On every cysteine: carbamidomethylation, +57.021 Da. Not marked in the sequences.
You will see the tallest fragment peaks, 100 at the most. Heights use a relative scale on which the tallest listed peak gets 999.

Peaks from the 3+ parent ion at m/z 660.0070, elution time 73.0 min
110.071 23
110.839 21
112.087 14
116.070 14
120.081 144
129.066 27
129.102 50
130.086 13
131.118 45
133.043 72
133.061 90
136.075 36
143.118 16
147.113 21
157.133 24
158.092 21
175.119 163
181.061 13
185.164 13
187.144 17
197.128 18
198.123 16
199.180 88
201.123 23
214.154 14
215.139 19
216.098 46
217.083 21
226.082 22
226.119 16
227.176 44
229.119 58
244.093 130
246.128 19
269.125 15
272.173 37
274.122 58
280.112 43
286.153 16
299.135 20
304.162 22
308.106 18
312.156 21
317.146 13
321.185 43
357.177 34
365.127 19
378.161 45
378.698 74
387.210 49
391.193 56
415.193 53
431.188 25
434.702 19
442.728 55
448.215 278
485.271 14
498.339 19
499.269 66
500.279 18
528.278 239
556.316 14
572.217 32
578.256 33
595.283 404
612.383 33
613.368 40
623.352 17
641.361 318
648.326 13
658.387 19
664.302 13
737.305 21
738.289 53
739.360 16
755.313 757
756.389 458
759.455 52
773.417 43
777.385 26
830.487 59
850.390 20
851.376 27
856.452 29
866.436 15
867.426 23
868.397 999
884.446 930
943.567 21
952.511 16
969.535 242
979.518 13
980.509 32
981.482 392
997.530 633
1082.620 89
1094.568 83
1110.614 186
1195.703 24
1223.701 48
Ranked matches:
1) REELLDQLILCFGSER 0.99
Modifications: only the fixed ones
Error: +0.1 ppm
Share of listed intensity explained: 88%
Precursor neutral mass: 1976.999 Da
Residues whose order the peaks leave open: R1-E2
Fragment matches: y1 (175.12), y2 (304.16), y3 (391.19), y4 (448.22), y5 (595.28), y6 (755.31), y6++ (378.16), y7 (868.40), y7++ (434.70), y8 (981.48), y9 (1094.57), b2 (286.15), b3 (415.19), b4 (528.28), b5 (641.36), b5++ (321.19), b6 (756.39), b6++ (378.70), b7 (884.45), b7++ (442.73), b8 (997.53), b8++ (499.27), b9 (1110.61), b10 (1223.70), y1-NH3 (158.09), y4-NH3 (431.19), y4-NH3++ (216.10), y5-NH3 (578.26), y6-H2O (737.31), y6-NH3 (738.29), y7-H2O (850.39), y7-NH3 (851.38), b2-NH3 (269.13), b5-H2O (623.35), b6-NH3 (739.36), b7-H2O (866.44), b7-NH3 (867.43), b8-H2O (979.52), b8-NH3 (980.51), a4 (500.28), a5 (613.37), a7 (856.45), a8 (969.54), a9 (1082.62), a10 (1195.70), LL-CO internal (199.18), LD-CO internal (201.12), SE internal (217.08), LL internal (227.18), LD internal (229.12), DQ internal (244.09), LC-CO internal (246.13), LC internal (274.12), CF-CO internal (280.11), CF internal (308.11), LDQ internal (357.18), CFG internal (365.13), imm R-NH3 (112.09), imm F (120.08), imm C(cam) (133.04)

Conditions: Proteins were digested with trypsin. The instrument was Orbitrap Exploris 480, and the fragmentation method was HCD.